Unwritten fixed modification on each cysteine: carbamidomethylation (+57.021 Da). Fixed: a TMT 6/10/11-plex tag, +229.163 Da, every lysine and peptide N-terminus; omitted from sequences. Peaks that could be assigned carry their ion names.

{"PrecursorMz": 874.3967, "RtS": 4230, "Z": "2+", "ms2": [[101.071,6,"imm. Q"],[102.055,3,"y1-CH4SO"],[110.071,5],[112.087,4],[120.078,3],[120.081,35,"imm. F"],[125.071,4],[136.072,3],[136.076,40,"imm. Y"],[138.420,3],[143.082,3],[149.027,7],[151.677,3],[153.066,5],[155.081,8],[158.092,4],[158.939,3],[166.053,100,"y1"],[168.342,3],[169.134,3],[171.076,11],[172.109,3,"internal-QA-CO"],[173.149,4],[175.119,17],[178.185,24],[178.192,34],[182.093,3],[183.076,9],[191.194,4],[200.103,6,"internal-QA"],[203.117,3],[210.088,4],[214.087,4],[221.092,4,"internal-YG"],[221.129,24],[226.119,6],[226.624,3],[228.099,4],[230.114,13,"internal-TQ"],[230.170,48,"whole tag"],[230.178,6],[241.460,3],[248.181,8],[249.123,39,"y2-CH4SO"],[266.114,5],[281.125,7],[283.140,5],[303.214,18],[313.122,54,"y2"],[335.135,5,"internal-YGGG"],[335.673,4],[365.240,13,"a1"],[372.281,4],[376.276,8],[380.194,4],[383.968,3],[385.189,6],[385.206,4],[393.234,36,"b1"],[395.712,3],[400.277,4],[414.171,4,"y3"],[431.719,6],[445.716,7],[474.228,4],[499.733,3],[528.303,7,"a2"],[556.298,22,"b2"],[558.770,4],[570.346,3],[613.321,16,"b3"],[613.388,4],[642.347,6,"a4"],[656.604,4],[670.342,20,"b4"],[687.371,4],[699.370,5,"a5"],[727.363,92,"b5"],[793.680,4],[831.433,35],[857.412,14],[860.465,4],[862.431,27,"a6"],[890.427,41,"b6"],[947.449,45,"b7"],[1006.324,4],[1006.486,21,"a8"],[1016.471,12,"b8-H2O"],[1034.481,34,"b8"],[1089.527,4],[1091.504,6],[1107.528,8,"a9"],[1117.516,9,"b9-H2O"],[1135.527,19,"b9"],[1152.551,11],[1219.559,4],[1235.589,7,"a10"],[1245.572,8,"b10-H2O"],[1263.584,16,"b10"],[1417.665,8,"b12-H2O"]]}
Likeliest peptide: YYGGGYGSTQATFM(+15.99) - 99%
Modifications: oxidation on M14; Calculated mass: 1746.7762 Da; Precursor mass error: +1.5 ppm; Matched intensity: 66%; Backbone bonds with an ion: 13 of 13; Peptide ends: one end was not made by the enzyme

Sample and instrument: The sample under study is from Homo sapiens. Micro-dissected arteriolar rings lysed in urea/thiourea/CHAPS buffer, FASP tryptic digestion, TMT 10-plex labelling, pooled, high-pH reverse-phase offline fractionation, low-pH nano-LC-MS/MS with data-dependent top-15 HCD on Orbitrap. Digestion enzyme: trypsin. The instrument in this experiment was Q Exactive; ions were fragmented by HCD.